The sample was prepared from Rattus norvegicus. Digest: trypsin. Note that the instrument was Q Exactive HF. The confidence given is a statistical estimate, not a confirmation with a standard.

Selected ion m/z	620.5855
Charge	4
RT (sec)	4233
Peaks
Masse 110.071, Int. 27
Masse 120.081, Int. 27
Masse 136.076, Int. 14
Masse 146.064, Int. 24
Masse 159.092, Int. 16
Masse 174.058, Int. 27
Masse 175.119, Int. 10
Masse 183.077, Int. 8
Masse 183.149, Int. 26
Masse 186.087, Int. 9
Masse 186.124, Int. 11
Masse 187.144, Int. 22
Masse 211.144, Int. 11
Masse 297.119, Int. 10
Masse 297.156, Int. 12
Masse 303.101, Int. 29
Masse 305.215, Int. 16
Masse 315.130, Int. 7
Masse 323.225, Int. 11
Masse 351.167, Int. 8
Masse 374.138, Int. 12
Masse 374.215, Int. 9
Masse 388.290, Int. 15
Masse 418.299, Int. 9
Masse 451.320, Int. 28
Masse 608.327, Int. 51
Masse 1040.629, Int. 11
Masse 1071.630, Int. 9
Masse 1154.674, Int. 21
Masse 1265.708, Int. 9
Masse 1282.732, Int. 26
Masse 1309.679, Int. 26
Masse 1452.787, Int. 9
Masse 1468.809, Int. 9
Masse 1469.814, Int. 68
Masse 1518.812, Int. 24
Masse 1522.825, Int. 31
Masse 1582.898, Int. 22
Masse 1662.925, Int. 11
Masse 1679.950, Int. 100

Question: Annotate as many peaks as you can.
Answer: immonium H (110.07), a1 (146.06), immonium W (159.09), b1 (174.06), y1 (175.12), internal EAN-H2O (297.12), b2 (303.10), whole tag (305.22), internal EAN (315.13), b3 (374.14), y4 (374.22), y6 (608.33), y7 (1040.63), internal PIWQNK(tmtpro) (1071.63), y8 (1154.67), y9-NH3 (1265.71), y9 (1282.73), y10 (1468.81)

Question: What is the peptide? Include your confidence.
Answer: (ac)-MEANVTIPIWQNK(tmtpro)PHGAAR (very strong, 99%)

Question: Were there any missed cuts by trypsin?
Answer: There are none.

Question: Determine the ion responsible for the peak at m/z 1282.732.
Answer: Assignment for m/z 1282.732: y9, i.e. the last 9 residues (QNKPHGAAR), charge 1+.